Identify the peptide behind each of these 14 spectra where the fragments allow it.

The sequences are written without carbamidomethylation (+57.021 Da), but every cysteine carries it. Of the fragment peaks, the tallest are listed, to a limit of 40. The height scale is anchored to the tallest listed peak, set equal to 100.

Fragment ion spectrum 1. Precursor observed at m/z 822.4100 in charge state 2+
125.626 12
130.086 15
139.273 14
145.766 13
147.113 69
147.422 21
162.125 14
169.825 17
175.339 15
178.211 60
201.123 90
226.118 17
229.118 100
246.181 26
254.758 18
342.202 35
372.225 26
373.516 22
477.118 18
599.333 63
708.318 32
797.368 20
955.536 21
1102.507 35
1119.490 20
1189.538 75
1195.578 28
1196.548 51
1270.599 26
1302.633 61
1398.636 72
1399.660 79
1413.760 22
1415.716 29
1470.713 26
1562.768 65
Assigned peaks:
y1: 147.113
y2: 246.181
y7: 797.368
y10: 1102.507
y11: 1189.538
y12: 1302.633
y13: 1415.716
b2: 229.118
b3: 342.202
b13: 1398.636
y1-NH3: 130.086
a2: 201.123
Peptide: EVLLSSFAPSSEEVK and a sodium ion in place of a proton (+21.982 Da), position not fixed by the fragments
Posterior probability: 90%
Protein's organism: Trichoplusia ni
Neutral mass: 1642.805 Da

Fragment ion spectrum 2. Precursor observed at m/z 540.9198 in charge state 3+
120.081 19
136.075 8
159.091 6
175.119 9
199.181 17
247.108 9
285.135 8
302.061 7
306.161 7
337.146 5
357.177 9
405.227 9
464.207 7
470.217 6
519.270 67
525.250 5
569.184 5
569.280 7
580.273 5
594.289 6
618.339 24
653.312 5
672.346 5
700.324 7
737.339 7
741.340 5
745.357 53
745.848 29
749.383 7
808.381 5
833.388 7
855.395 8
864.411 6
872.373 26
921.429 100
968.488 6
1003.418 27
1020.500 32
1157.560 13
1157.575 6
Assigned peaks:
y1: 175.119
y2: 306.161
y3: 405.227
y4: 519.270
y5: 618.339
y6: 749.383
y7: 864.411
y8: 921.429
y9: 1020.500
y10: 1157.560
y13++: 745.357
b6: 700.324
b8: 872.373
b9: 1003.418
int. FH: 285.135
int. GQFH: 470.217
imm. F: 120.081
Peptide: MGQFHVGDMVNVMR
Posterior probability: 99%
Mass error: +0.3 ppm
Protein's organism: Trichoplusia ni
Neutral mass: 1619.738 Da
Specificity: one end was not made by the enzyme
Residues whose order the peaks leave open: G2-F4

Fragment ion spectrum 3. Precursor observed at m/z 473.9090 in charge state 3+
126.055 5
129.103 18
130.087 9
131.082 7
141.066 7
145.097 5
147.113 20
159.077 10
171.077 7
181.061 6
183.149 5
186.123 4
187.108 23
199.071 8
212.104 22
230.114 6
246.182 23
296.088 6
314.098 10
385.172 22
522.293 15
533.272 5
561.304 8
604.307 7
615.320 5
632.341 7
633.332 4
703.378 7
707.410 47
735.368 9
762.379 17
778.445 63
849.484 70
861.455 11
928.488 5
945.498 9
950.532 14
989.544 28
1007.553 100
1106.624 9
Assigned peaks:
y1: 147.113
y2: 246.182
y4: 522.293
y6: 707.410
y7: 778.445
y8: 849.484
y9: 950.532
y10: 1007.553
y11: 1106.624
b2: 199.071
b3: 314.098
y1-H2O: 129.103
y1-NH3: 130.087
y10-H2O: 989.544
b2-H2O: 181.061
b3-H2O: 296.088
a2: 171.077
int. GT-CO: 131.082
int. GT-H2O: 141.066
int. GT: 159.077
int. GK: 186.123
int. GTA-H2O: 212.104
int. GTA: 230.114
Peptide: [-18.0106]-ESDVGTAAGKFEVK
Posterior probability: 70%
Neutral mass: 1418.705 Da

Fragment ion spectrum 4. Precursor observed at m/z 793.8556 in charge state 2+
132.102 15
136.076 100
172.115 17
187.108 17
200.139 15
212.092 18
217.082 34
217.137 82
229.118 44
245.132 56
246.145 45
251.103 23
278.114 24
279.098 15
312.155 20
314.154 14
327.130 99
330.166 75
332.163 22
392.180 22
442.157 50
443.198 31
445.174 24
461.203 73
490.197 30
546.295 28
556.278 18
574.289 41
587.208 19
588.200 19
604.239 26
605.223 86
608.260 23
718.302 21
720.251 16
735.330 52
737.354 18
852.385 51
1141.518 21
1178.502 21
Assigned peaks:
y1: 132.102
y2: 246.145
y6: 735.330
b2: 245.132
b3: 332.163
b4: 461.203
b5: 574.289
b6: 737.354
b7: 852.385
b10: 1178.502
y2-NH3: 229.118
y3-NH3: 392.180
y6-NH3: 718.302
b3-H2O: 314.154
b4-H2O: 443.198
b5-H2O: 556.278
a2: 217.137
a5: 546.295
int. SE: 217.082
int. YD-CO: 251.103
int. YN: 278.114
int. YD: 279.098
int. LSE-H2O: 312.155
int. DPN: 327.130
int. LSE: 330.166
int. DPND: 442.157
int. PNDYN: 604.239
imm. Y: 136.076
Peptide: MLSELYDPNDYNL
Posterior probability: 99%
Mass error: -0.2 ppm
Protein's organism: Trichoplusia ni
Neutral mass: 1585.697 Da
Specificity: one end was not made by the enzyme
Residues whose order the peaks leave open: M1-L2, P8-D10

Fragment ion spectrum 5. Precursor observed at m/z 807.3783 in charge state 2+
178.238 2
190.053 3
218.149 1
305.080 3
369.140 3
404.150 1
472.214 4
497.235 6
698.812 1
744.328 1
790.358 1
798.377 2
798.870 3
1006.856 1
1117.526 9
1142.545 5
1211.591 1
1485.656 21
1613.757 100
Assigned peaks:
y2: 218.149
y5: 497.235
y11: 1142.545
b4: 472.214
b10: 1117.526
b13++: 698.812
parent-H2O++: 798.377
parent-NH3++: 798.870
parent: 1613.757
Peptide: AREDAQALFDAGEAK plus a sodium ion in place of a proton (+21.982 Da), site not determined
Posterior probability: 40%
Neutral mass: 1612.742 Da

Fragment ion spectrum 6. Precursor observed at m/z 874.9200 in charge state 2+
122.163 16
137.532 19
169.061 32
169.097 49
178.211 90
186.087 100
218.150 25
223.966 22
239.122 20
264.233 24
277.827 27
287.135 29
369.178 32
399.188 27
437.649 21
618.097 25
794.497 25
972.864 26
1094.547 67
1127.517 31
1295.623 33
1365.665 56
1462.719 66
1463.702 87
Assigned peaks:
y2: 218.150
y9: 1094.547
y12: 1365.665
y13: 1462.719
b2: 186.087
b3: 287.135
b2-NH3: 169.061
int. PAEA: 369.178
int. TPAE: 399.188
Peptide: GQTPAEAELNYLEN[+0.9840]AK
Posterior probability: 55%
Other possibilities: GQTPAEAELN[+0.9840]YLENAK, 25%
Neutral mass: 1747.825 Da

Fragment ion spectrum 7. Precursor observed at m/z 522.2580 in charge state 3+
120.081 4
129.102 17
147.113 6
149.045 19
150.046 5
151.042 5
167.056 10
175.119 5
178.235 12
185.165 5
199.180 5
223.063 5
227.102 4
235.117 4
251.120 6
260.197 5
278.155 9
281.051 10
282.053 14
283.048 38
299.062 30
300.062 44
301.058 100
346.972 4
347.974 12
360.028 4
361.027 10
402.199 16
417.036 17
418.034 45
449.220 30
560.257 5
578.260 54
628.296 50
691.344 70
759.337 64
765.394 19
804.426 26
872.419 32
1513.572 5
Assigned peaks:
y1: 147.113
y2: 278.155
y4: 449.220
y5: 578.260
y6: 691.344
y7: 804.426
b4: 402.199
b6: 628.296
b7: 759.337
b8: 872.419
y1-H2O: 129.102
y5-H2O: 560.257
int. PE: 227.102
Peptide: SKADPEMLLEGNMK via the M+2 peak
Posterior probability: 99%
Protein's organism: Trichoplusia ni
Neutral mass: 1563.752 Da (M+2 peak)
Residues whose order the peaks leave open: S1-D4, P5-E6, G11-N12

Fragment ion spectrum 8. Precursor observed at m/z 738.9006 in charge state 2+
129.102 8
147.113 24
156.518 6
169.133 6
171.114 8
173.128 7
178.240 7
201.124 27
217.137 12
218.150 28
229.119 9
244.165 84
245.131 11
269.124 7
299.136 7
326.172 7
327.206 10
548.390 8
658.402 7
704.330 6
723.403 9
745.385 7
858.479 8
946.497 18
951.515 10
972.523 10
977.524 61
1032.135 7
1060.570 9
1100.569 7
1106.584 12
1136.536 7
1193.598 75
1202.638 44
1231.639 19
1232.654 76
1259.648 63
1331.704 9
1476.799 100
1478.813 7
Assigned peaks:
y1: 147.113
y2: 218.150
y9: 977.524
y10: 1106.584
y11: 1193.598
b2: 171.114
b9: 946.497
b12: 1259.648
y1-H2O: 129.102
y2-NH3: 201.124
parent: 1476.799
Peptide: VAISEPLVDVVDAK and a sodium ion in place of a proton (+21.982 Da), position not fixed by the fragments
Posterior probability: 90%
Neutral mass: 1475.787 Da

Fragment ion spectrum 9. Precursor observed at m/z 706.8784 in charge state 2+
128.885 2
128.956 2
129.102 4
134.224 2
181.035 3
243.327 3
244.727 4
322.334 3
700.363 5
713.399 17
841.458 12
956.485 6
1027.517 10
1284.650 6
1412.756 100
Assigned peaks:
y7: 713.399
y9: 841.458
y10: 956.485
y11: 1027.517
y14: 1284.650
b8: 700.363
parent: 1412.756
Peptide: KGSLADGAPGSSPLR
Posterior probability: 90%
Mass error: +0.2 ppm
Protein's organism: Trichoplusia ni
Neutral mass: 1411.742 Da
Specificity: one end was not made by the enzyme
Residues whose order the peaks leave open: G2-L4, G7-A8, P9-R15

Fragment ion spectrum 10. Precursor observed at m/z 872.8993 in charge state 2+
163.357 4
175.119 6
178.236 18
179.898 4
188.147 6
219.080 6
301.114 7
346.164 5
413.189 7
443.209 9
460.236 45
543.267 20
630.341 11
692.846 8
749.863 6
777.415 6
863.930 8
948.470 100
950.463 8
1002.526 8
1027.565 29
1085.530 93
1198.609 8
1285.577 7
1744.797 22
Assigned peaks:
y1: 175.119
y4: 460.236
y6: 630.341
y7: 777.415
y9: 948.470
y10: 1085.530
y10++: 543.267
y11: 1198.609
y14++: 749.863
b12: 1285.577
y4-NH3: 443.209
a2: 219.080
parent: 1744.797
int. N[+0.9840]GQ: 301.114
Peptide: DMN[+0.9840]GQLHGNFGLPMGR
Posterior probability: 65%
Other possibilities: DMNGQ[+0.9840]LHGNFGLPMGR, 25%
Protein's organism: Trichoplusia ni
Neutral mass: 1743.784 Da

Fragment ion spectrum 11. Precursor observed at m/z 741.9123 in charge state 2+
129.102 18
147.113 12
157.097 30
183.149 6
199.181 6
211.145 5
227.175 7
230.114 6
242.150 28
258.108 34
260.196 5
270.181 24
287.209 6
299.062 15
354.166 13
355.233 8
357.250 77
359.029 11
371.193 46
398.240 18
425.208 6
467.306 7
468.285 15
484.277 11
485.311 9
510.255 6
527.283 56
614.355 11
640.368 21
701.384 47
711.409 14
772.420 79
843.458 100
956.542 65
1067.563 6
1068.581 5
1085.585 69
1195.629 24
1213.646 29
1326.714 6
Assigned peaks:
y1: 147.113
y2: 260.196
y3: 357.250
y4: 485.311
y5: 614.355
y6: 701.384
y7: 772.420
y8: 843.458
y9: 956.542
y10: 1085.585
y11: 1213.646
b1: 157.097
b2: 270.181
b3: 398.240
b4: 527.283
b5: 640.368
b6: 711.409
y4-NH3: 468.285
y11-H2O: 1195.629
b4-NH3: 510.255
a1: 129.102
int. PL-CO: 183.149
int. PL: 211.145
int. AAS: 230.114
int. LQ: 242.150
int. QE: 258.108
int. LQE: 371.193
int. LQEL: 484.277
Peptide: [+43.0058]-LLQELAASEQPLK
Posterior probability: 90%
Mass error: +0.7 ppm
Neutral mass: 1481.810 Da
Residues whose order the peaks leave open: none

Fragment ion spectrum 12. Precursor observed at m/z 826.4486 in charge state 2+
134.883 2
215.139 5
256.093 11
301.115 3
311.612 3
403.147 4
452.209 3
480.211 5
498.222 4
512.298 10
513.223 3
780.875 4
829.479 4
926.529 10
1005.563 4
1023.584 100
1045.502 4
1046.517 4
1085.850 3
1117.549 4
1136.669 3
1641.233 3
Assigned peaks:
y9: 829.479
y10: 926.529
y11: 1023.584
y11++: 512.298
y12: 1136.669
b5-H2O: 498.222
a2: 215.139
Peptide: ELN[+0.9840]GTIPPGGTGPITVK
Posterior probability: 90%
Mass error: -0.1 ppm
Neutral mass: 1650.883 Da
Residues whose order the peaks leave open: E1-T5, G9-K17

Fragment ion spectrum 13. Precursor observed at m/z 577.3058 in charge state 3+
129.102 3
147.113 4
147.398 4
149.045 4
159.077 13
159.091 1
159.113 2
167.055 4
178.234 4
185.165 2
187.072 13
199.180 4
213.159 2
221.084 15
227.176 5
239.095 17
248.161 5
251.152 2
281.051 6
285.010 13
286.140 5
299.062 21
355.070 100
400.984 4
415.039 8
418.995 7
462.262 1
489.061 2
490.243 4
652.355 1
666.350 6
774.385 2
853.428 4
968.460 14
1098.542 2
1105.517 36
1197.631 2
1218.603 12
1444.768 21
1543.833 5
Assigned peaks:
y1: 147.113
y2: 248.161
y4: 462.262
y7: 853.428
y8: 968.460
y9: 1105.517
y10: 1218.603
y11++: 666.350
y12: 1444.768
y13: 1543.833
b2: 187.072
b3: 286.140
y1-H2O: 129.102
a2: 159.077
Peptide: DAVLIIHN[+0.9840]EVYDVTK
Posterior probability: 99%
Mass error: +1.2 ppm
Protein's organism: Trichoplusia ni
Neutral mass: 1728.896 Da
Residues whose order the peaks leave open: D1-A2, E9-Y11, D12-V13

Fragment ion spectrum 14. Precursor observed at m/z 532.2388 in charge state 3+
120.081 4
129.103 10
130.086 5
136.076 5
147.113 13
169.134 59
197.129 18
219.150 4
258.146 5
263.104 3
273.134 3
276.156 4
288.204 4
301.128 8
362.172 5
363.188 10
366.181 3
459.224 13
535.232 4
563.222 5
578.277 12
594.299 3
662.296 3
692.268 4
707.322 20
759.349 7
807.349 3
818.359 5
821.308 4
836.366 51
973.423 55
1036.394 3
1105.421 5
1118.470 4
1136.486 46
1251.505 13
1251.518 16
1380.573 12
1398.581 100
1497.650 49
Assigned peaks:
y1: 147.113
y2: 276.156
y3: 363.188
y5: 578.277
y6: 707.322
y7: 836.366
y8: 973.423
y9: 1136.486
y10: 1251.518
y11: 1398.581
y12: 1497.650
b2: 197.129
b4: 459.224
b6: 759.349
y1-H2O: 129.103
y1-NH3: 130.086
y2-H2O: 258.146
y7-H2O: 818.359
y9-H2O: 1118.470
y11-H2O: 1380.573
a2: 169.134
int. FD: 263.104
int. YH-CO: 273.134
int. YH: 301.128
int. VFD: 362.172
int. FDYH: 563.222
imm. F: 120.081
imm. Y: 136.076
Peptide: PVFDYHEESQSEK
Posterior probability: 90%
Mass error: -0.1 ppm
Neutral mass: 1593.695 Da
Residues whose order the peaks leave open: S9-Q10

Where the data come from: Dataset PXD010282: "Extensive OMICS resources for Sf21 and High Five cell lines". The study covers Spodoptera frugiperda and Trichoplusia ni. Digestion: trypsin. Fragment peaks have been charge-reduced to 1+ wherever their charge could be determined.